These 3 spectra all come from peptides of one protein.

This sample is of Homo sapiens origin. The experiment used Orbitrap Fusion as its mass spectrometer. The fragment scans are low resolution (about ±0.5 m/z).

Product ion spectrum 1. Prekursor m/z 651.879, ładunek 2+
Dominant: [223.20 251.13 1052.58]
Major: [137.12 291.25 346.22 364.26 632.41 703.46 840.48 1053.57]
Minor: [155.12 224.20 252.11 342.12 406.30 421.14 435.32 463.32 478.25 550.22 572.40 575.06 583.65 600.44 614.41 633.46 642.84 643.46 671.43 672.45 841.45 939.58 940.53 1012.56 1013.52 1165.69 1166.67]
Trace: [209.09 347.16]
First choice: HLLVHAPEDK(+8.01)K(+8.01) (high)
Peak labels:
y1	155.12
y2	291.25
y3	406.30
y5	632.41
y6	703.46
y7	840.48
y8	939.58
y9	1052.58
y10	1165.69
y10^2	583.65
b2	251.13
b3	364.26
b4	463.32
b5	600.44
b6	671.43
b9	1012.56
y1-H2O	137.12
y5-H2O	614.41
b3-H2O	346.22
a2	223.20
a4	435.32
a5	572.40
p-H2O^2	642.84
y5 iso1	633.46
b6 iso1	672.45
y7 iso1	841.45
y8 iso1	940.53
b9 iso1	1013.52
y9 iso1	1053.57
y10 iso1	1166.67

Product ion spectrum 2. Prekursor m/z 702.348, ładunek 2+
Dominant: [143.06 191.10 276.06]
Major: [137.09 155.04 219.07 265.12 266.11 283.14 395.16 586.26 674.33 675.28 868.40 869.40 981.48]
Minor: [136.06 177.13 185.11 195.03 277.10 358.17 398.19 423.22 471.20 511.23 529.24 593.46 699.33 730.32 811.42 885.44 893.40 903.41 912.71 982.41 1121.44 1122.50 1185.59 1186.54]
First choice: SMGFIGHYLDQK(+8.01) (high)
Peak labels:
y1	155.04
y2	283.14
y3	398.19
y4	511.23
y5	674.33
y6	811.42
y7	868.40
y8	981.48
y10	1185.59
y10^2	593.46
b2	219.07
b3	276.06
b4	423.22
b7	730.32
b8	893.40
b10	1121.44
y1-H2O	137.09
y2-H2O	265.12
y2-NH3	266.11
a2	191.10
a4	395.16
immonium Y	136.06
y7 iso1	869.40
y8 iso1	982.41
b10 iso1	1122.50
y10 iso1	1186.54

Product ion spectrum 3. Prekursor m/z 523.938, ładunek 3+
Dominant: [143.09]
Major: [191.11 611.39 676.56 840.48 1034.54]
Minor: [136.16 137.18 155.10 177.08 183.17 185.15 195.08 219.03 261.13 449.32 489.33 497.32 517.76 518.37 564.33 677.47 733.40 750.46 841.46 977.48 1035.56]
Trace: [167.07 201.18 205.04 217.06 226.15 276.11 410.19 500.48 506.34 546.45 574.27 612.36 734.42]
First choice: SMGFIGHYLDQK(+8.01)R(+10.01) (high)
Peak labels:
y1	185.15
y3	449.32
y4	564.33
y6	840.48
y7	977.48
y7^2	489.33
y8	1034.54
y8^2	517.76
y9^2	574.27
y11^2	676.56
b2	219.03
b3	276.11
y1-H2O	167.07
a2	191.11
immonium Y	136.16
y6 iso1	841.46
y8 iso1	1035.56

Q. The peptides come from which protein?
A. ATP-citrate synthase (ACLY, P53396).

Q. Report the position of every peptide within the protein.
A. HLLVHAPEDKK (168-178), SMGFIGHYLDQK (1066-1077), SMGFIGHYLDQKR (1066-1078).

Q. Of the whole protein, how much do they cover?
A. Covered residues: 24/1101 (2%).